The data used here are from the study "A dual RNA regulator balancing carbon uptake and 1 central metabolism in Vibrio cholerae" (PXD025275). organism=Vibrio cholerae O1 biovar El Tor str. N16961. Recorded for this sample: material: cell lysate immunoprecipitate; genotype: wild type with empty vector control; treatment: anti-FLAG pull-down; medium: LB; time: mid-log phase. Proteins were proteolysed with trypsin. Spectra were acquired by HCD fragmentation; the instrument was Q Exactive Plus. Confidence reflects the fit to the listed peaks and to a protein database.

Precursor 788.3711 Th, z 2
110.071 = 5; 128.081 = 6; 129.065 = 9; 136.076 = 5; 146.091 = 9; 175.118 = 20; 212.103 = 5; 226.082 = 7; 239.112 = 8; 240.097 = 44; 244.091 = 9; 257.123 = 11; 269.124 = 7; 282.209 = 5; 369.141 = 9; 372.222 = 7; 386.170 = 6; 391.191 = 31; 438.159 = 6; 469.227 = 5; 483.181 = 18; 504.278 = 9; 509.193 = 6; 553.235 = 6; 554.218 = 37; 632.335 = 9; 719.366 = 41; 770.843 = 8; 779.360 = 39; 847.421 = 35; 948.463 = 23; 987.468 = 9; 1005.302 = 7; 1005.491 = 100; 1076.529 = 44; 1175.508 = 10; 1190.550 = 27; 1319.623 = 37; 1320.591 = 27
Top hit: QQENAGTQSQLSER - very high, 99%
Backbone bonds with an ion: 11 of 13; Protein: Cell division protein ZapA (VC_2478, Q9KP95); Protein positions: 69-82; Protein's organism: Vibrio cholerae; Stretches of unproven order: S12-E13
Identified fragments:
int. AG: 129.065
y1: 175.118
int. EN-H2O: 226.082
b2-H2O: 239.112
b2-NH3: 240.097
int. EN: 244.091
b2: 257.123
b3-NH3: 369.141
b3: 386.170
y3: 391.191
b4-NH3: 483.181
y4: 504.278
b5-H2O: 553.235
b5-NH3: 554.218
y5: 632.335
y6: 719.366
precursor-H2O++: 779.360
y7: 847.421
y8: 948.463
y9-H2O: 987.468
y9: 1005.491
y10: 1076.529
y12: 1319.623